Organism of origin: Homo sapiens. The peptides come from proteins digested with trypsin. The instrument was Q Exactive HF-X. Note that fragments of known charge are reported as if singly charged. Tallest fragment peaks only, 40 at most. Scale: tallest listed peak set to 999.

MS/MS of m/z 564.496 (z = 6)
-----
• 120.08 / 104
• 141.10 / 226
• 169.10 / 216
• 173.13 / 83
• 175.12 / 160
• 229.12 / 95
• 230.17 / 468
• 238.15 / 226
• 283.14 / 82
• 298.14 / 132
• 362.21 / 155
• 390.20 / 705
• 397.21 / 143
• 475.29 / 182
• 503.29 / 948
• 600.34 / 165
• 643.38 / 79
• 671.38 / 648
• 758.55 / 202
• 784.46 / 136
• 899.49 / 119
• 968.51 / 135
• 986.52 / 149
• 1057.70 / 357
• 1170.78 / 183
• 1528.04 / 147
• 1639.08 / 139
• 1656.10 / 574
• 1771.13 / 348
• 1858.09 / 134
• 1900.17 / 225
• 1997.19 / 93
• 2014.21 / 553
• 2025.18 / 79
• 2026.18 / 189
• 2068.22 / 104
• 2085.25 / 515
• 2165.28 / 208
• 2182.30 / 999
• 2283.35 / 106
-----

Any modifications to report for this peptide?
Yes, this peptide carries a TMT 6/10/11-plex tag on the N-terminus, carbamidomethylation on C1, a TMT 6/10/11-plex tag on K16 and a TMT 6/10/11-plex tag on K23.

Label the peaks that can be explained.
175.12  y1 +R
758.55  y4 +IIK[TMT6plex]
1057.70  y7 +GIE
1170.78  y8 +I
1528.04  y9 +K[TMT6plex]
1656.10  y10 +Q
1771.13  y11 +D
1900.17  y12 +E
2014.21  y13 +N
2085.25  y14 +A
2182.30  y15 +P
2283.35  y16 +T
390.20  b1 +[TMT6plex]-C[Carbamidomethyl]
503.29  b2 +I
600.34  b3 +P
671.38  b4 +A
784.46  b5 +L
899.49  b6 +D
986.52  b7 +S
1639.08  y10-NH3
1997.19  y13-NH3
2068.22  y14-NH3
2165.28  y15-NH3
968.51  b7-H2O
362.21  a1
475.29  a2
643.38  a4
141.10  internal PA-CO
169.10  internal PA
229.12  internal LD
283.14  internal PAN
397.21  internal PALD
230.17  tag ion

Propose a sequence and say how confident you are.
1) [TMT6plex]-C[Carbamidomethyl]IPALDSLTPANEDQK[TMT6plex]IGIEIIK[TMT6plex]R 0.99

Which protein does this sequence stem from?
60 kDa heat shock protein, mitochondrial (HSPD1, P10809), residues 447 to 470.